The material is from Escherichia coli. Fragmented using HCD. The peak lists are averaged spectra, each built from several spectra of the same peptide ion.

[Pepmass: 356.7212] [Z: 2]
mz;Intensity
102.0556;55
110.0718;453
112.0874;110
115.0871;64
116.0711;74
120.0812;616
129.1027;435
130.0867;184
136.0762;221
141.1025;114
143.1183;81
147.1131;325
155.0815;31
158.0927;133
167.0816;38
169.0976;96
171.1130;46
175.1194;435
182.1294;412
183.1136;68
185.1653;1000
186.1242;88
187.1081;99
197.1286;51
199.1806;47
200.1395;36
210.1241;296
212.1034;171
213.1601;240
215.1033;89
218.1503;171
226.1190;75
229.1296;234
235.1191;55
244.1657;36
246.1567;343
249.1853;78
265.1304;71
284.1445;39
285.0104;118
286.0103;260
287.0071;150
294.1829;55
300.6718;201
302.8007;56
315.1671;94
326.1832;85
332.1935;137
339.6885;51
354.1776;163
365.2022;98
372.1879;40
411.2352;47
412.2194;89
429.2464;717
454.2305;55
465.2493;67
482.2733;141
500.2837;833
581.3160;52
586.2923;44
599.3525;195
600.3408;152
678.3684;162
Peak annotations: {"185.1653": "a2", "500.2837": "y5", "429.2464": "y4", "129.1027": "y1-H2O", "147.1131": "y1", "213.1601": "b2", "599.3525": "y6", "130.0867": "y1-NH3", "218.1503": "y2", "354.1776": "internal-APNA", "332.1935": "y3", "315.1671": "y3-NH3", "412.2194": "y4-NH3", "411.2352": "y4-H2O", "200.1395": "y2-H2O"}
Top candidate: LVAPNAK (0.99)
Mods: none
Theoretical neutral mass: 711.4279 Da
Explained intensity: 41%